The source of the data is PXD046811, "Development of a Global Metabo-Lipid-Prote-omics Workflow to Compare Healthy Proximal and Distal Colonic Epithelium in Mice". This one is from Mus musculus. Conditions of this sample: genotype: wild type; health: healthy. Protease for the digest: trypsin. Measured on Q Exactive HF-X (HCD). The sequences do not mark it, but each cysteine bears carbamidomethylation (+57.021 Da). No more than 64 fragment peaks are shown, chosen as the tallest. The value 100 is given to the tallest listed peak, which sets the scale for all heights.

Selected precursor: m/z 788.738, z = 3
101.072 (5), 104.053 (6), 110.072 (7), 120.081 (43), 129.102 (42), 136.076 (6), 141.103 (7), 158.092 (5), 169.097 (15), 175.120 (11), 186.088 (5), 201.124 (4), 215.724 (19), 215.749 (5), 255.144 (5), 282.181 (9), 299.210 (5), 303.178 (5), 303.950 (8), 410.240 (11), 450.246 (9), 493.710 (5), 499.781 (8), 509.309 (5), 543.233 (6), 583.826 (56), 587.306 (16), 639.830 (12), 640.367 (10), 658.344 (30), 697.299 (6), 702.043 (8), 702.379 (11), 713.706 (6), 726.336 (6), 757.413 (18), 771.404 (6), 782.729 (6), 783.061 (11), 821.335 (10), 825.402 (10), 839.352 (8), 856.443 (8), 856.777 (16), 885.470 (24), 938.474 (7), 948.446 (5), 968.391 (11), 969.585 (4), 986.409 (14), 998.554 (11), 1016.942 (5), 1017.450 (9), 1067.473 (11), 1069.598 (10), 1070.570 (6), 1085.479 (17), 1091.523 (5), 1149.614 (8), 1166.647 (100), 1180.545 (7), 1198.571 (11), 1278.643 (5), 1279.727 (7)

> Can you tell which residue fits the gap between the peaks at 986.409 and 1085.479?
The peaks are 99.070 apart, matching valine (V) with residue mass 99.068.

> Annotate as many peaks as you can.
175.12: y1 +R, 303.18: y2 +Q, 450.25: y3 +F, 587.31: y4 +H, 658.34: y5 +A, 757.41: y6 +V, 885.47: y7 +Q, 998.55: y8 +L, 499.78: y8 2+, 1069.60: y9 +A, 1166.65: y10 +P, 583.83: y10 2+, 1279.73: y11 +I, 640.37: y11 2+, 702.04: y18 3+, 839.35: b7, 986.41: b8 +F, 493.71: b8 2+, 1085.48: b9 +V, 1198.57: b10 +I, 158.09: y1-NH3, 1149.61: y10-NH3, 186.09: b3-H2O 2+, 821.34: b7-H2O, 1067.47: b9-H2O, 1180.55: b10-H2O, 782.73: precursor-H2O 3+, 783.06: precursor-NH3 3+, 141.10: PA-CO internal, 169.10: PA internal, 282.18: IPA internal, 410.24: PALQ internal, 509.31: PALQV internal, 101.07: immonium Q, 104.05: immonium M, 110.07: immonium H, 120.08: immonium F, 702.38: y18 3+ 13C

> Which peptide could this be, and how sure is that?
1) EMKGDFMFVIPALQVAHFQR, 0.99